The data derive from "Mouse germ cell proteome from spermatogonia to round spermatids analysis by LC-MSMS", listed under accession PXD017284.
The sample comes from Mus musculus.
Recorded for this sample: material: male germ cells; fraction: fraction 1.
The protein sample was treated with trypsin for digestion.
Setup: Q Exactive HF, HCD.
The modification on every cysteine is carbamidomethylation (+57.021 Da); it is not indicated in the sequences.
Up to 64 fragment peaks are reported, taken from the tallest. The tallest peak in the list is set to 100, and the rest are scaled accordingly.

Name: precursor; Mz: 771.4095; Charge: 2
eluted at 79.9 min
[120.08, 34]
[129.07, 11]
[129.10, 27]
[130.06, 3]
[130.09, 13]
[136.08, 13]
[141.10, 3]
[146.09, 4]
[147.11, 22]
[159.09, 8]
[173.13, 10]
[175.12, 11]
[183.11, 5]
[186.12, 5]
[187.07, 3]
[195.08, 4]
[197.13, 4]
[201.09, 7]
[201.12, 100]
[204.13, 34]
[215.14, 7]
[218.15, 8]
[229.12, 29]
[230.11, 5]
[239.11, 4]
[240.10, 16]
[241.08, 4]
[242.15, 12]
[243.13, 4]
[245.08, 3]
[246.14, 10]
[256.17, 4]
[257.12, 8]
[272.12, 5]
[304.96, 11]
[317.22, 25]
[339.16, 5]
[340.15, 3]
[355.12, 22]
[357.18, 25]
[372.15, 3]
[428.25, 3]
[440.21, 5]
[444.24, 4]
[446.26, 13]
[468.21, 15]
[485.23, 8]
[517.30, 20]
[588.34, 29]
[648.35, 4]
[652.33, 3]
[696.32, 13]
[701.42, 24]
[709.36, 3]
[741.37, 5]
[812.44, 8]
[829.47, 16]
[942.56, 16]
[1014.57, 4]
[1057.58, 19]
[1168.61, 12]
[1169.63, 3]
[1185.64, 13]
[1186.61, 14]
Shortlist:
#1 DLQQDLQLAAELGK 0.99
Chemical formula: C66H112N18O24
Theoretical neutral mass: 1540.8097 Da
Error: -3.4 ppm
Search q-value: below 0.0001
Protein match: Cerebellar degeneration-related protein 2 (Cdr2, P97817)
Taxon: Mus musculus
Residues the ladder does not order: D1-L2
Ions assigned: 129.10 [y(1)-18]; 130.09 [y(1)-17]; 147.11 [y(1)]; 186.12 [y(2)-18]; 201.09 [AE internal]; 201.12 [a(2)]; 204.13 [y(2)]; 215.14 [EL-28 internal]; 229.12 [b(2)]; 242.15 [LQ internal]; 243.13 [EL internal]; 256.17 [LAA internal]; 257.12 [QQ internal]; 272.12 [AAE internal]; 317.22 [y(3)]; 339.16 [b(3)-18]; 340.15 [b(3)-17]; 357.18 [b(3)]; 372.15 [QQD internal]; 428.25 [y(4)-18]; 446.26 [y(4)]; 468.21 [b(4)-17]; 485.23 [b(4)]; 517.30 [y(5)]; 588.34 [y(6)]; 648.35 [y(12)-18^2+]; 696.32 [b(6)-17]; 701.42 [y(7)]; 812.44 [y(8)-17]; 829.47 [y(8)]; 942.56 [y(9)]; 1057.58 [y(10)]; 1168.61 [y(11)-17]; 1185.64 [y(11)]